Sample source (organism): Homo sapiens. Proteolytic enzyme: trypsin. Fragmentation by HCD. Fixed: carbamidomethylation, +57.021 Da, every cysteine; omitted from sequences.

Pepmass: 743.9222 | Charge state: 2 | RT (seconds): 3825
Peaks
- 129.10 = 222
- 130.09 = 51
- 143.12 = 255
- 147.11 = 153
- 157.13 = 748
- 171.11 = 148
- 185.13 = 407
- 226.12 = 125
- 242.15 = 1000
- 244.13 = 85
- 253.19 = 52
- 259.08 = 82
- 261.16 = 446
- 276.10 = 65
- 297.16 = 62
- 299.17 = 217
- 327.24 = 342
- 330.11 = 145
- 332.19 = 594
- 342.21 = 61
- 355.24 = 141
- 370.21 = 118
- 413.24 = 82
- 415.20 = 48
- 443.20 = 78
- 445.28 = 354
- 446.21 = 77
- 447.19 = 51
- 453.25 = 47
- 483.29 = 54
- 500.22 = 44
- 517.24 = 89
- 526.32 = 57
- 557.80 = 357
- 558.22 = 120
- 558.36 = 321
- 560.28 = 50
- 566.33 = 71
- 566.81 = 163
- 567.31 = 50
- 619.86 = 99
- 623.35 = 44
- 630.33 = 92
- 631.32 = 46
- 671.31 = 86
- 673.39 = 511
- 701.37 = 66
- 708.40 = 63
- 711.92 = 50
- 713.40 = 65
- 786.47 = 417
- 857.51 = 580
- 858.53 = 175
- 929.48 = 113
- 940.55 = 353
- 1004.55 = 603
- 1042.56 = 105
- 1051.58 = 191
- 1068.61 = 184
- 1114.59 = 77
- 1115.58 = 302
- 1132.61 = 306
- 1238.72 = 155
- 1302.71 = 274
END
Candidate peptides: {"AIGLQM[Oxidation]ALDLLANK": "almost certain"}
Calculated monoisotopic mass: 1485.8225 Da
Mass error: +4.9 ppm
Backbone bonds with an ion: 13 of 13
From protein: NADPH oxidase 5 (NOX5, Q96PH1)
Residues: 687-700
Fragment annotation: y(1)-18 at 129.10; y(1)-17 at 130.09; IG-28 internal at 143.12; y(1) at 147.11; a(2) at 157.13; IG internal at 171.11; b(2) at 185.13; b(3) at 242.15; y(2)-17 at 244.13; y(2) at 261.16; QM[Oxidation] internal at 276.10; GLQ internal at 299.17; a(4) at 327.24; y(3) at 332.19; LDL internal at 342.21; b(4) at 355.24; ALDL internal at 413.24; y(4) at 445.28; GLQM[Oxidation] internal at 446.21; b(5) at 483.29; y(10)-18(2+) at 557.80; y(5) at 558.36; b(6)-64 at 566.33; y(10)(2+) at 566.81; y(11)(2+) at 623.35; b(6) at 630.33; y(6) at 673.39; b(7) at 701.37; y(13)(2+) at 708.40; prec-64(2+) at 711.92; y(7) at 786.47; y(8) at 857.51; b(9) at 929.48; y(9)-64 at 940.55; y(9) at 1004.55; b(10) at 1042.56; y(10)-64 at 1068.61; y(10)-18 at 1114.59; y(10)-17 at 1115.58; y(10) at 1132.61; y(12)-64 at 1238.72; y(12) at 1302.71